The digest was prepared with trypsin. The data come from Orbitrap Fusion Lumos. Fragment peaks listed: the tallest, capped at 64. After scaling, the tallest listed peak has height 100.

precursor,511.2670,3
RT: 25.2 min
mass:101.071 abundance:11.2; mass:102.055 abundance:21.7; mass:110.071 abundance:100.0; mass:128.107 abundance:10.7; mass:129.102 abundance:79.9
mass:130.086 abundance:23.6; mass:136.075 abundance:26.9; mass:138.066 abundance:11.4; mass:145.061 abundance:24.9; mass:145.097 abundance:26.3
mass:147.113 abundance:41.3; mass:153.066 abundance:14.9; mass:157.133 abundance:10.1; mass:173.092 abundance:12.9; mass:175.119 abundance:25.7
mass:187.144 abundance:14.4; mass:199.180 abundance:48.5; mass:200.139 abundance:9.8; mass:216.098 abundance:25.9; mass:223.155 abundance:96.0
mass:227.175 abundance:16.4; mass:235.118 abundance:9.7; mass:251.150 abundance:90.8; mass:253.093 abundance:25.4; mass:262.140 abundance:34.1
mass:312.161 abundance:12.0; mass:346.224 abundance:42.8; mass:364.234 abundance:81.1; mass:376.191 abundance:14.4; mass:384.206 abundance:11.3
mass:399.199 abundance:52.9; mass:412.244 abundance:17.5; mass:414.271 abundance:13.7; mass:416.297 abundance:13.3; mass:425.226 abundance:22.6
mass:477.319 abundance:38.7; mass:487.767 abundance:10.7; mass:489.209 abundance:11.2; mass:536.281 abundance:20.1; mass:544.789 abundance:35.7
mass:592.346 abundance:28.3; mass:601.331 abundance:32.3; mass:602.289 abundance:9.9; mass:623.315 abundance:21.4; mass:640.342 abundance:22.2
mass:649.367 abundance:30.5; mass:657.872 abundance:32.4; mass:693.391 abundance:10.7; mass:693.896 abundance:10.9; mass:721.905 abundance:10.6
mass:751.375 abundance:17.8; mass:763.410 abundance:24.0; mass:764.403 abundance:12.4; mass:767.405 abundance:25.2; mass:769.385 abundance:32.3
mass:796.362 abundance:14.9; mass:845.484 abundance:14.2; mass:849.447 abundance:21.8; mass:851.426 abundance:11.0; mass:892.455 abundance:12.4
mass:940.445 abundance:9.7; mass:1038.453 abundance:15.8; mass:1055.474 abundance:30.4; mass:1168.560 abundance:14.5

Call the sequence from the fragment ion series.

Precursor neutral mass is 1530.779 Da (m/z 511.2670, charge state 3+).

From the C-terminus, the y series, with water plus one proton (19.018) as its origin:
y1 147.113: +128.095 = K
y2 262.140: +115.027 = D
y3 399.199: +137.059 = H
y5 640.342: +241.143 = a gap, perhaps L/I + Q
y6 769.385: +129.043 = E
y8 940.445: +171.060 = a gap, perhaps G + N
y9 1055.474: +115.029 = D
y10 1168.560: +113.086 = L/I
Between the last y ion and the whole peptide (MH+): 363.23 = residues left unassigned

b series, N-terminal end first, starting from the mass of a proton (1.007):
b2 251.150: +250.143 = a gap, perhaps H + L/I
b3 364.234: +113.084 = L/I
b4 477.319: +113.085 = L/I
b5 592.346: +115.027 = D
b6 649.367: +57.021 = G
b7 763.410: +114.043 = N
b8 892.455: +129.045 = E

Reading, N- to C-terminus: [250.143 Da]LLDGNE[241.143 Da]HDK (unresolved stretches are given as masses). L = Leu or Ile.

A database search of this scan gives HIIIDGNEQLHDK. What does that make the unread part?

Gap 250.143 -> HI (250.143)
Gap 241.143 -> QL (241.143)
Its calculated mass is 1530.779 Da, and the precursor gives 1530.779.

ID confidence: 99%
Matched peaks: 101.071: immonium Q, 102.055: immonium E, 110.071: immonium H, 129.102: y1-H2O, 130.086: y1-NH3, 147.113: y1, 199.180: internal II-CO, 223.155: a2, 227.175: internal II, 251.150: b2, 253.093: internal HD, 262.140: y2, 312.161: y5-NH3(2+), 346.224: b3-H2O, 364.234: b3, 376.191: y6-H2O(2+), 399.199: y3, 477.319: b4, 592.346: b5, 623.315: y5-NH3, 640.342: y5, 649.367: b6, 751.375: y6-H2O, 763.410: b7, 769.385: y6, 892.455: b8, 940.445: y8, 1038.453: y9-NH3, 1055.474: y9, 1168.560: y10